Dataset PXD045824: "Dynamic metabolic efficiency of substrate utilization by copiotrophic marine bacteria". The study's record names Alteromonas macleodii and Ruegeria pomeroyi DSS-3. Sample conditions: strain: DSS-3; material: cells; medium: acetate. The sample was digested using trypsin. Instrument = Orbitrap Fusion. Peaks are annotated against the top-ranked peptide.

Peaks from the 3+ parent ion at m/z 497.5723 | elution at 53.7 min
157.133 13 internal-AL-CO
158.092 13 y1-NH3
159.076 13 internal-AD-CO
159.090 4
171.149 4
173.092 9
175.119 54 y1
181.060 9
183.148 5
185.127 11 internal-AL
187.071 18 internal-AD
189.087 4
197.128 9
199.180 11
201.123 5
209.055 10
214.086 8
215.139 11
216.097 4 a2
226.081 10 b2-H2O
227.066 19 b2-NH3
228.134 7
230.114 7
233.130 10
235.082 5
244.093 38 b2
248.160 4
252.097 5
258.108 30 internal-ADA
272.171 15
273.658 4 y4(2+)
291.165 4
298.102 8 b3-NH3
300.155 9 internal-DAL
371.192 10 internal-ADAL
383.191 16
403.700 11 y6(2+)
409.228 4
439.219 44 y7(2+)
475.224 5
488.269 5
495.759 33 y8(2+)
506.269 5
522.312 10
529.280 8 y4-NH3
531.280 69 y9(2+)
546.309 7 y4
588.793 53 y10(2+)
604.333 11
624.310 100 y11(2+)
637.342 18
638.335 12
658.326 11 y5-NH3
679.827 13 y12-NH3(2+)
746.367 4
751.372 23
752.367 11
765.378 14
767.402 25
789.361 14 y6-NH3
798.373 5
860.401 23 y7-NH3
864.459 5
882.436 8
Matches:
- DQADALAMESQRR (99%)
Mods: none
Chemical formula: C58H99N21O23S
Precursor error: +0.5 ppm
Share of listed intensity explained: 66%
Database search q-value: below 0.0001
Organism: Ruegeria pomeroyi